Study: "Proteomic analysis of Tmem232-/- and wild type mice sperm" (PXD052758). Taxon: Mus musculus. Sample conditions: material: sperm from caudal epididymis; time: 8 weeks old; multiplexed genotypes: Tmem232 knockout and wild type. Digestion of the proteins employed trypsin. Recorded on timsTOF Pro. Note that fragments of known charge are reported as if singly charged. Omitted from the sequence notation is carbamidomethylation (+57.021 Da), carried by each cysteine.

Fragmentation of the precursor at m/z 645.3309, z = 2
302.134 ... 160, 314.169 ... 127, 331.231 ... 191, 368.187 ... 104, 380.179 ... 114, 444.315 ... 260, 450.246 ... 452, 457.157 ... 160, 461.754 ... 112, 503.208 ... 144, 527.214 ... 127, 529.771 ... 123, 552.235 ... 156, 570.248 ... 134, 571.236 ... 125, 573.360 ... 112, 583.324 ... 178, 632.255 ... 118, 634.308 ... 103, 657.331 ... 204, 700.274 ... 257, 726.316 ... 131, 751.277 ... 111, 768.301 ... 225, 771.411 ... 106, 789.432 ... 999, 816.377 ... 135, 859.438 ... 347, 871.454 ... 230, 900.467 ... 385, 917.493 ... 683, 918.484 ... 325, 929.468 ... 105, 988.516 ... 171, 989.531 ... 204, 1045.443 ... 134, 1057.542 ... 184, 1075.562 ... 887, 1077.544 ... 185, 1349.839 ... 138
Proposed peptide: DVSAQDTELALK
Estimated confidence: 99%
Modified residues: none; Theoretical neutral mass: 1288.6511 Da; Error: -3.0 ppm; Share of listed intensity explained: 56%; Cleavages seen: 7 of 11; Protein match: L-threonine aldolase (Tha1, Q6XPS7); Position in protein: 378-389; Taxon: Mus musculus; Measured neutral mass: 1288.647 Da; Order not shown by the fragments: D1-V2, D6-T7, A10-K12
Identified fragments: 789.432 y7+ | 1075.562 y10+ | 917.493 y8+ | 450.246 y8-H2O++ | 900.467 y8-NH3+ | 444.315 y4+ | 700.274 b7-NH3+ | 331.231 y3+ | 1057.542 y10-H2O+ | 988.516 y9+ | 302.134 b3+ | 314.169 internal-ELA | 529.771 y10-NH3++ | 573.360 y5+ | 771.411 y7-H2O+